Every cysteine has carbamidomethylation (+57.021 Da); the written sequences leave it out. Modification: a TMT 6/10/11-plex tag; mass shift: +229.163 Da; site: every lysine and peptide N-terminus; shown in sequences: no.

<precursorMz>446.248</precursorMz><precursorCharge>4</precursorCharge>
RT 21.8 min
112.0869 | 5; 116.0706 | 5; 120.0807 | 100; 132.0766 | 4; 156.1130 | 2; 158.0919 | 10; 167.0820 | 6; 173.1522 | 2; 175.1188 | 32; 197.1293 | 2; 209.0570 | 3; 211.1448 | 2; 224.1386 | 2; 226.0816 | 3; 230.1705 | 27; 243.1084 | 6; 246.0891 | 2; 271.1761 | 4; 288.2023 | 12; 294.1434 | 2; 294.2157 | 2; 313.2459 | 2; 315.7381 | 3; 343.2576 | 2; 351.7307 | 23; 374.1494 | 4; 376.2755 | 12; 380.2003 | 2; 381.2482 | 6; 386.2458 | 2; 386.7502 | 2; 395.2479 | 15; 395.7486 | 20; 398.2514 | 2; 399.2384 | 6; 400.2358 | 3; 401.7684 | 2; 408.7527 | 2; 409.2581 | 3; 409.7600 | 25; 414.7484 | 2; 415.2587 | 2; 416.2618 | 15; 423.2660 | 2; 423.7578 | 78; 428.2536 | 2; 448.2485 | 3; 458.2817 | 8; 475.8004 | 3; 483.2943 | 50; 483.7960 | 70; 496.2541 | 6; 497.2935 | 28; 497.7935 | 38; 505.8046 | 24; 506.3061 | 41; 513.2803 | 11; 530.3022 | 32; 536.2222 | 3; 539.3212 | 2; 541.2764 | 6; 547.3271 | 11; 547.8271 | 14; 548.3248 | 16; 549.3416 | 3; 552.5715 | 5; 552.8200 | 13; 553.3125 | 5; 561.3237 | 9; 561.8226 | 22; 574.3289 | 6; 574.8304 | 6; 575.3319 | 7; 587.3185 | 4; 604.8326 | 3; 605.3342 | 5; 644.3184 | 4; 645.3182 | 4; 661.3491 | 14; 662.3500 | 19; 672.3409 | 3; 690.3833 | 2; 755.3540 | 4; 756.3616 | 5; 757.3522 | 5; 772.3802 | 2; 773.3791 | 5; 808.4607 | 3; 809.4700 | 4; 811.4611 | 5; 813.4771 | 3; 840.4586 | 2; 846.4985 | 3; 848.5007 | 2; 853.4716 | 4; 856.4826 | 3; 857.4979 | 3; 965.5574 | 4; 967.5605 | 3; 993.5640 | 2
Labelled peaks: {"y1 +R": 175.1188, "y2 +L": 288.2023, "y3 +Q": 416.2618, "y4 +N": 530.3022, "y5 +M": 661.3491, "b1 2+ +K": 294.2157, "b2 2+ +D": 351.7307, "b3 2+ +S": 395.2479, "b4 +G": 846.4985, "b4 2+": 423.7578, "b5 +F": 993.5640, "b5 2+": 497.2935, "b6 2+ +Q": 561.3237, "y1-NH3": 158.0919, "y2-NH3": 271.1761, "y3-H2O": 398.2514, "y3-NH3": 399.2384, "y4-NH3": 513.2803, "y5-NH3": 644.3184, "y6-NH3": 772.3802, "b3-H2O 2+": 386.2458, "b4-H2O 2+": 414.7484, "internal QMN": 374.1494, "Imm-R-NH3": 112.0869, "Imm-F": 120.0807, "whole tag": 230.1705}
Matches:
- KDSGFQMNQLR, probability 99%
PTMs: only the fixed ones
Formula: C71[13C]8H130N20[15N]2O22S
Intensity explained: 43%
Backbone bonds with an ion: 10 of 10
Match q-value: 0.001
Source protein: Serotransferrin (TF, P02787)
Location: 122-132
Observed mass: 1780.963 Da
Stretches of unproven order: none

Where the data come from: Sample from Homo sapiens. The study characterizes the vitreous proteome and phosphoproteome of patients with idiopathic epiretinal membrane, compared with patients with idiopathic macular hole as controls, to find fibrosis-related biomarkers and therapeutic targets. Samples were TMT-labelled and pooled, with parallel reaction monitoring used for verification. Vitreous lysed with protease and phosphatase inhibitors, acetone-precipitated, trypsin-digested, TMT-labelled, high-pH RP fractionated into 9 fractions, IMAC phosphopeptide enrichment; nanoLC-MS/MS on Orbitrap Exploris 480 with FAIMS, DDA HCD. The enzyme used for digestion was trypsin. The fragmentation method was HCD, and the measurements were made on Orbitrap Exploris 480.